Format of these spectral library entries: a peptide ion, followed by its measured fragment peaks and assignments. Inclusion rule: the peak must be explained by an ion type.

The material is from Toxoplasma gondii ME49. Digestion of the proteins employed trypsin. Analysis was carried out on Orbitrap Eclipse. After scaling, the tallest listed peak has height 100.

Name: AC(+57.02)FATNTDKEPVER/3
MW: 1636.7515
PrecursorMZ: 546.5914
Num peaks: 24
120.081 50 immonium F
133.043 10 immonium C(cam)
173.093 10 AT internal
175.119 38 y1+
191.118 21 FA-CO internal
197.129 9 PV internal
204.080 37 a2+
216.097 11 TN internal
219.112 22 FA internal
232.075 60 b2+
379.145 14 b3+
500.284 100 y4+
544.273 22 y9++
586.287 13 y10-NH3++
594.797 62 y10++
621.306 19 y11-H2O++
629.324 34 y5+
630.317 70 y11++
703.853 75 y12++
704.352 97 y12++ iso1
757.423 34 y6+
872.445 33 y7+
973.496 36 y8+
1087.545 23 y9+
Probability: 99%

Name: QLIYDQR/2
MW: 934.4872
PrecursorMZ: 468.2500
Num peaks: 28
84.044 8 immonium Q-NH3
86.096 53 immonium L/I
101.071 5 a1+
112.086 2 immonium R-NH3
136.075 17 immonium Y
158.092 3 y1-NH3+
175.119 14 y1+
214.155 23 a2+
224.139 24 b2-H2O+
225.123 4 b2-NH3+
242.150 8 b2+
244.092 2 DQ internal
285.167 5 y2-H2O+
286.151 10 y2-NH3+
303.178 100 y2+
337.223 7 b3-H2O+
338.208 2 b3-NH3+
355.234 3 b3+
401.179 5 y3-NH3+
407.156 2 YDQ internal
418.205 17 y3+
459.245 12 precursor-H2O++
500.287 2 b4-H2O+
564.242 4 y4-NH3+
581.268 59 y4+
615.314 12 b5-H2O+
694.352 56 y5+
807.435 7 y6+
Probability: 99%

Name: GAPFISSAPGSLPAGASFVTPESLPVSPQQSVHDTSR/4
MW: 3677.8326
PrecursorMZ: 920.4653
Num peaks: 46
120.080 16 immonium F
199.107 5 TP internal
226.118 13 b3+
227.102 11 PE internal
245.128 11 y2-NH3+
284.160 9 PVS internal
296.122 9 PES-H2O internal
297.157 7 PAGA internal
314.135 20 PES internal
358.215 8 PFI internal
363.198 8 y3+
373.187 8 b4+
427.219 10 VTPE internal
445.247 6 PFIS internal
458.277 6 a5+
478.228 10 y4+
486.270 13 b5+
577.782 20 y10++
603.316 7 PFISSA internal
615.288 15 y5+
621.297 20 y11++
621.979 12 y17+++
623.343 7 PESLPV internal
710.360 6 y13-H2O++
713.362 17 b8-H2O+
719.359 71 y13++
731.373 33 b8+
775.894 6 y14++
801.385 9 y7+
819.417 14 y15++
867.428 6 b10-H2O+
923.459 7 y17-H2O++
932.464 71 y17++
982.990 31 y18++
1032.523 7 y19++
1067.551 14 b12-H2O+
1085.561 30 b12+
1154.555 56 y10+
1241.588 35 y11+
1253.651 6 b14+
1297.637 17 y25++
1340.642 8 y12+
1381.702 6 b16+
1437.709 100 y13+
1450.746 7 b17-H2O+
1597.806 6 b18-H2O+
Probability: 99%

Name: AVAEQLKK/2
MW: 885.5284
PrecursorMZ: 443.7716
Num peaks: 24
84.044 6 immonium E-H2O
84.080 26 immonium K-NH3
86.096 11 immonium L/I
101.071 8 immonium Q
102.055 4 immonium E
129.102 31 y1-H2O+
130.086 9 y1-NH3+
143.118 100 a2+
147.112 14 y1+
171.113 36 b2+
173.092 4 AE-CO internal
201.087 7 AE internal
242.150 6 b3+
242.187 6 LK internal
275.206 10 y2+
329.146 30 AEQ internal
358.719 15 y6++
388.293 5 y3+
408.252 8 y7++
499.329 6 y4-NH3+
516.349 9 y4+
645.396 18 y5+
716.430 99 y6+
815.506 6 y7+
Probability: 99%